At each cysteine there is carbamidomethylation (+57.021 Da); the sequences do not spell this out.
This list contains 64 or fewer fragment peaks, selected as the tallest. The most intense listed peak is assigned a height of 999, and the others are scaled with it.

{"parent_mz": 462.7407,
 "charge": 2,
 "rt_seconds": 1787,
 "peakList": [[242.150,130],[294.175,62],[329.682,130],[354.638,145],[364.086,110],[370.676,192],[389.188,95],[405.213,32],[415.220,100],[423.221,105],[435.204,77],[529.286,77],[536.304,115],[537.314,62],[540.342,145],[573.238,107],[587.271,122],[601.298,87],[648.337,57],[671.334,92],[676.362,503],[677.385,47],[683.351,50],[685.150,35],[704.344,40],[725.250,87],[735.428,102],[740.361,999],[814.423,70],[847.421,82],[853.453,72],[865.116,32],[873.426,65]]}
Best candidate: AIGM(ox)IEFK
Probability correct: 99%
Calculated monoisotopic mass: 923.4786 Da | Matched intensity: 50% | Bonds covered: 5 of 7
Fragment ions: b3 242.15 | b4 389.19 | y3-H2O 405.21 | y3 423.22 | y4 536.30 | y6-CH4SO 676.36 | y5 683.35 | y6 740.36 | y7 853.45

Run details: Digested with trypsin.